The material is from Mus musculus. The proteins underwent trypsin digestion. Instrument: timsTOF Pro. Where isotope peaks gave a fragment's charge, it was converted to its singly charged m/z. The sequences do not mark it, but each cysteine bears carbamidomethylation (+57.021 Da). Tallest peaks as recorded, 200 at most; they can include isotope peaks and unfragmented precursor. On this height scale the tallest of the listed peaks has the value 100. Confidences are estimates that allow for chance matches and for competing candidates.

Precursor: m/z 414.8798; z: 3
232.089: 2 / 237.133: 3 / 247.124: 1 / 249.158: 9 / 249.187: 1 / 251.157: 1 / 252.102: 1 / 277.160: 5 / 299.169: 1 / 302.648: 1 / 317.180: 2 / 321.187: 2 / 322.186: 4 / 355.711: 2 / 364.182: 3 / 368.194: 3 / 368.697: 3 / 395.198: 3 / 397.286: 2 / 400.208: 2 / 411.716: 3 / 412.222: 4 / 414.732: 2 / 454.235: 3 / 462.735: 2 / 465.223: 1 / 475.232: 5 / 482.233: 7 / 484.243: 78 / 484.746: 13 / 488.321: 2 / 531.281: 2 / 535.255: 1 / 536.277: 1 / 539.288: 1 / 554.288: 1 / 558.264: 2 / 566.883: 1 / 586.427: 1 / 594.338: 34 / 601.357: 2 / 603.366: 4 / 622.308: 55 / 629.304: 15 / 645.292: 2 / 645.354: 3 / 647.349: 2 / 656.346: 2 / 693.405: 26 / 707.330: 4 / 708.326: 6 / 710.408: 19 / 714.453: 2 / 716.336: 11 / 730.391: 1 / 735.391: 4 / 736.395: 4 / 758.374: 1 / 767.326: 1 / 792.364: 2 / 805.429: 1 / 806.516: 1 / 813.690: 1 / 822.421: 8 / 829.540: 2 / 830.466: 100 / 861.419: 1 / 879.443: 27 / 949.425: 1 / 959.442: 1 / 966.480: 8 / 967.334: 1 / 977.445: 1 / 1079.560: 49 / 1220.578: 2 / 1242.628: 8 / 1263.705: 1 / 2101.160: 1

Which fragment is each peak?
322.186 y2 +FR | 622.308 y4 +HY | 735.391 y5 +I | 368.194 y5++ | 822.421 y6 +S | 411.716 y6++ | 879.443 y7 +G | 966.480 y8 +S | 1079.560 y9 +I | 364.182 b3 +YIS | 758.374 b7 | 475.232 y8-NH3++ | 531.281 y9-H2O++ | 249.158 a2 | 1242.628 parent

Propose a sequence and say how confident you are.
YISGSIHYFR (confident)

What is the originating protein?
Beta-galactosidase (Glb1, P23780), residues 51 to 60; number of other genes with the same peptide: 2.

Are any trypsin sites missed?
Zero missed sites.

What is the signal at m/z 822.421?
The peak at m/z 822.421 is assigned to y6, which represents the last 6 residues (SIHYFR), charge 1+.